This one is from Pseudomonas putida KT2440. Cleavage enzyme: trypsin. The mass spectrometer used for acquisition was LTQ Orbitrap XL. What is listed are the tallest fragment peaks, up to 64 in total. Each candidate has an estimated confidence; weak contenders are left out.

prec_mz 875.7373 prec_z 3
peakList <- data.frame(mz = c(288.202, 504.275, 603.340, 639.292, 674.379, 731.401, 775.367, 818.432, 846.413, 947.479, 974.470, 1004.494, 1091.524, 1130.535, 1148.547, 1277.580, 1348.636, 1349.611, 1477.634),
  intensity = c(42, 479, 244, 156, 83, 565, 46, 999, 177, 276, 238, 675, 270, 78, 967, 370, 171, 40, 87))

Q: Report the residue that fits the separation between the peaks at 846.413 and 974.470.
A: The two peaks differ by 128.057; this matches glutamine (Q), residue mass 128.059.

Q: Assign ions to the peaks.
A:
288.202,y2 +LR
504.275,y4 +SE
603.340,y5 +V
674.379,y6 +A
731.401,y7 +G
818.432,y8 +S
947.479,y9 +E
1004.494,y10 +G
1091.524,y11 +S
1148.547,y12 +G
1348.636,y14 +AE
775.367,b8
846.413,b9 +A
974.470,b10 +Q
1277.580,b13 +STD
639.292,b13++
1477.634,b15 +AE
1130.535,y12-H2O

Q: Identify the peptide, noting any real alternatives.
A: MKVSGGSQAQSTDAEGSGESGAVSELR, 99%

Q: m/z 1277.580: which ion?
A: m/z 1277.580 represents b13, namely the first 13 residues (MKVSGGSQAQSTD), charge 1+.

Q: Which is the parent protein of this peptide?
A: Uncharacterized protein (PP_3795, Q88GC9), residues 47 to 73.

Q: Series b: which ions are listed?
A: b8, b9, b10, b13 and b15.